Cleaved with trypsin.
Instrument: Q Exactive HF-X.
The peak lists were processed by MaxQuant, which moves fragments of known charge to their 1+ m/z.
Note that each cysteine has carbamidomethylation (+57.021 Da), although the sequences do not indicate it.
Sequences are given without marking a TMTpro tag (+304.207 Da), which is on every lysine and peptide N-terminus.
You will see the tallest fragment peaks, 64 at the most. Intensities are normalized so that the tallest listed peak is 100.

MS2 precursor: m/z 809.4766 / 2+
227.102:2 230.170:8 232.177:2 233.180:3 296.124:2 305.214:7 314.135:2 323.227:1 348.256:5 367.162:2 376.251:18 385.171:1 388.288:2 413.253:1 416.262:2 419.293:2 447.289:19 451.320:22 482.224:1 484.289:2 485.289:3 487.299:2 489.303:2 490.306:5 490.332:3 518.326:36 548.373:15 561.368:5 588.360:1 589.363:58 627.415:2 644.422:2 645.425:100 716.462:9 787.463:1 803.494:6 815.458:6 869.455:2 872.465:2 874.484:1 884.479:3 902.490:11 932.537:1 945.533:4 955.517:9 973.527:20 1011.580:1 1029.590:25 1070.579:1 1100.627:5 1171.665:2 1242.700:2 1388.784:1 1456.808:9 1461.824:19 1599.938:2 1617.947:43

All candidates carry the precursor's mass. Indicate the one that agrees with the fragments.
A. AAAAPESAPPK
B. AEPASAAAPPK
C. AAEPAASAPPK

A, peptide AAAAPESAPPK. Series b and y, matched ions: 18 for A, 9 for B and 13 for C.

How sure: 0.99
Labelled peaks: 451.320 y1, 548.373 y2, 645.425 y3, 716.462 y4, 803.494 y5, 932.537 y6, 1029.590 y7, 1100.627 y8, 1171.665 y9, 1242.700 y10, 376.251 b1, 447.289 b2, 518.326 b3, 589.363 b4, 815.458 b6, 902.490 b7, 973.527 b8, 1070.579 b9, 627.415 y3-18, 1011.580 y7-18, 884.479 b7-18, 955.517 b8-18, 348.256 a1, 419.293 a2, 490.332 a3, 561.368 a4, 787.463 a6, 945.533 a8, 1617.947 parent, 227.102 int PE, 296.124 int PES-18, 314.135 int PES, 385.171 int APES, 482.224 int PESAP, 305.214 cleaved tag